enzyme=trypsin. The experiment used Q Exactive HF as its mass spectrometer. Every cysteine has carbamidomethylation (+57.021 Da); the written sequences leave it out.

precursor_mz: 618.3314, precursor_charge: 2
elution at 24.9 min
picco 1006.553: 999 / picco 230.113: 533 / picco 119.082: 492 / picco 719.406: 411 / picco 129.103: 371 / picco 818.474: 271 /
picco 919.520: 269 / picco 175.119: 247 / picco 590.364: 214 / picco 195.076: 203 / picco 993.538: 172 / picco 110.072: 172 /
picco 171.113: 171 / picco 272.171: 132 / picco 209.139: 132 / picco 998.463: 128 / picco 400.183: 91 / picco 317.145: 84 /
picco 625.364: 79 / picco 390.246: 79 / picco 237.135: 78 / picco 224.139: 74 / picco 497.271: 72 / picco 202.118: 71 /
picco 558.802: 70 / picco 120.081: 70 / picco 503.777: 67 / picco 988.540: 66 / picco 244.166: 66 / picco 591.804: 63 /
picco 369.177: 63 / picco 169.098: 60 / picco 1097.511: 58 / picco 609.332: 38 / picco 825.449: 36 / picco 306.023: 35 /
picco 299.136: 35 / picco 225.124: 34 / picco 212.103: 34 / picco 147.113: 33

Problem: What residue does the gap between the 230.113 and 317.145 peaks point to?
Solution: Taking the difference yields 87.032, in agreement with serine (S), residue mass 87.032.

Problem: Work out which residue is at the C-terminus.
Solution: Arginine [R].

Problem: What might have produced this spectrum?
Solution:
* TQSTVESLSKR (almost certain)

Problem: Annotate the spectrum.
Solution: {"y9": 1006.55, "b2": 230.11, "y6": 719.41, "y7": 818.47, "y8": 919.52, "y1": 175.12, "y5": 590.36, "b4-H2O": 400.18, "b3": 317.15, "y3": 390.25, "a2": 202.12, "y10-H2O++": 558.80, "y9++": 503.78, "y9-H2O": 988.54, "parent-H2O++": 609.33, "b3-H2O": 299.14, "b2-H2O": 212.10}